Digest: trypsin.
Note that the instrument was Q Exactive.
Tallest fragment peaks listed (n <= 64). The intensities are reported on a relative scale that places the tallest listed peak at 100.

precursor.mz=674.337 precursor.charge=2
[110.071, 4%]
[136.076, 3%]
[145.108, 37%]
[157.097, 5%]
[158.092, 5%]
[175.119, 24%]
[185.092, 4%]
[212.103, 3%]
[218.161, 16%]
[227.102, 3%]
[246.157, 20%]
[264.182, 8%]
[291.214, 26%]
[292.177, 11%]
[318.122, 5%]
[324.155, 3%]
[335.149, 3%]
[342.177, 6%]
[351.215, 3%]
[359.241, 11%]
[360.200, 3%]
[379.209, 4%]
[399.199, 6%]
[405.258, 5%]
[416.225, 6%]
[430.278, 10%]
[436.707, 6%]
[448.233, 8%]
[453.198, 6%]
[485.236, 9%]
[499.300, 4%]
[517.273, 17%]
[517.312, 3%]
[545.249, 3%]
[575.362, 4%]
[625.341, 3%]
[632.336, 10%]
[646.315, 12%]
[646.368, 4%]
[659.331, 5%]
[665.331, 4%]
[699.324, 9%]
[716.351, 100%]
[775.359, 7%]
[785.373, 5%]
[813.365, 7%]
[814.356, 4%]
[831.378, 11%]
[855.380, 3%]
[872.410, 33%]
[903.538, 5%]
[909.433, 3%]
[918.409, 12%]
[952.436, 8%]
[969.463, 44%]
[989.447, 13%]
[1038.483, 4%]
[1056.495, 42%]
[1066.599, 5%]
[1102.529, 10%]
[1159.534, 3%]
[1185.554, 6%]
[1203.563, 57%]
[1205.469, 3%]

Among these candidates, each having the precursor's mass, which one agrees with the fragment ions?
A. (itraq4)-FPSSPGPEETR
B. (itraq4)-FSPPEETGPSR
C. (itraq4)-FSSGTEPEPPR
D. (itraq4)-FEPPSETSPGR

B = (itraq4)-FSPPEETGPSR. b and y ions matched in the spectrum: 6 for A, 12 for B, 6 for C and 6 for D.

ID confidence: high, 99%
Fragment annotation:
* 175.12 = y1
* 416.23 = y4
* 517.27 = y5
* 646.32 = y6
* 775.36 = y7
* 872.41 = y8
* 436.71 = y8²⁺
* 969.46 = y9
* 485.24 = y9²⁺
* 1056.50 = y10
* 292.18 = b1
* 379.21 = b2
* 158.09 = y1-NH3
* 342.18 = y3-NH3
* 399.20 = y4-NH3
* 855.38 = y8-NH3
* 952.44 = y9-NH3
* 1038.48 = y10-H2O
* 264.18 = a1
* 351.22 = a2
* 665.33 = precursor-H2O²⁺
* 324.16 = internal-PPE
* 453.20 = internal-PPEE
* 145.11 = whole tag